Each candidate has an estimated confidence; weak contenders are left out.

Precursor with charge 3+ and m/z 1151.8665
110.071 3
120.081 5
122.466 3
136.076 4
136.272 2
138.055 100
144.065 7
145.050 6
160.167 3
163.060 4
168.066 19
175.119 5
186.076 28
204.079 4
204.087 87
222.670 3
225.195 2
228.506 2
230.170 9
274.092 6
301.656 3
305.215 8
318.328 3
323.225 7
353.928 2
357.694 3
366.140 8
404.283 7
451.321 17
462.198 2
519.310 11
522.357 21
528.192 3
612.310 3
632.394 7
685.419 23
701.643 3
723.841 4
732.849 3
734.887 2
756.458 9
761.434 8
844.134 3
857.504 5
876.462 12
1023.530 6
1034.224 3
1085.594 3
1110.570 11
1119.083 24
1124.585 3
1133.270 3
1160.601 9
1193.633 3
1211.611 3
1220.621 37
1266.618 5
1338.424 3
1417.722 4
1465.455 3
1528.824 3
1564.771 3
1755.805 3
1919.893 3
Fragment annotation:
ox HexNAc fragment 138.055
ox HexNAc 204.087
Y1(2+) 1220.621
ox HexNAc-H2O 186.076
Y0(2+) 1119.083
y3 685.419
y2 522.357
ox HexNAc-2H2O 168.066
y1 451.321
b5 876.462
b2 519.310
y4 756.458
ox HexHexNAc 366.140
whole tag 305.215
b4 761.434
ox HexNAc fragment 144.065
b3 632.394
b1 404.283
b6 1023.530
b8 1266.618
y5 857.504
immonium F 120.081
immonium Y 136.076
y7 1085.594
ox Hex2HexNAc 528.192
Ranking:
  (+304.21)-VDLEDFEN(+1216.42)NTAYAK(+304.21) (very likely)
Mods: a TMTpro tag on the N-terminus, an N-glycan of composition HexNAc2Hex5 on N8 and a TMTpro tag on K14; Precursor error: +1.1 ppm; Cleavages seen: 13 of 13; From protein: Microfibril-associated glycoprotein 4 (MFAP4, P55083); Observed mass: 3452.578 Da

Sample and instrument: The sample originates from Homo sapiens. Conditions of this sample: material: aortic valve leaflet; extract: guanidine HCl extract, glycopeptide enriched (HILIC-Z); multiplexed groups: control valve, noncalcified and calcified regions of diseased valve, pooled reference. The proteins were cleaved with trypsin. Spectra were acquired by HCD fragmentation; the instrument was Orbitrap Ascend.